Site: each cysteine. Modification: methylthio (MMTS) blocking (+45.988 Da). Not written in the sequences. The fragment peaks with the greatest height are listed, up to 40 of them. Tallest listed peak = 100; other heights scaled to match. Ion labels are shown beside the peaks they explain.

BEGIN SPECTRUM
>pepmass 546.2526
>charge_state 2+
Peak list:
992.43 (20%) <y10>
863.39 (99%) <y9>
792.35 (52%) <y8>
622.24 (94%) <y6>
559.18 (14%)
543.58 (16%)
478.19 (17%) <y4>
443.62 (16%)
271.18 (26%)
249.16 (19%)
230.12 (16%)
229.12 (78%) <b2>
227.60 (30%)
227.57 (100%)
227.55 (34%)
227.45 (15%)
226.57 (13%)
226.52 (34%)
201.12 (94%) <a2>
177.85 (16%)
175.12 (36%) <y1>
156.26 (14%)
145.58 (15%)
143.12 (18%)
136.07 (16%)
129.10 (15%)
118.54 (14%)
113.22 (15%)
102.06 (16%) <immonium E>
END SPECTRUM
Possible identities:
* VEAGLGSGPCR (99%)
Modified residues: only the fixed ones
Formula: C43H74N14O15S2
Monoisotopic mass: 1090.4899 Da
Precursor mass error: +0.6 ppm
Share of listed intensity explained: 53%
Backbone bonds with an ion: 6 of 10
Protein match: MMS19 nucleotide excision repair protein homolog (MMS19, Q96T76)
Location: 785-795
Observed mass: 1090.491 Da
Residues whose order the peaks leave open: G4-L5, G6-S7, G8-C10

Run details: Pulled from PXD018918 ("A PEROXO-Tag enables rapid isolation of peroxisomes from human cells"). The origin of the sample is Homo sapiens. The sample: strain: HEK293T; material: whole-cell lysate; extract: none (whole-cell digest); pool: Control-PEROXO and HA-PEROXO cells combined, high pH fractionated. Digestion: trypsin. Acquisition instrument: Q Exactive HF-X.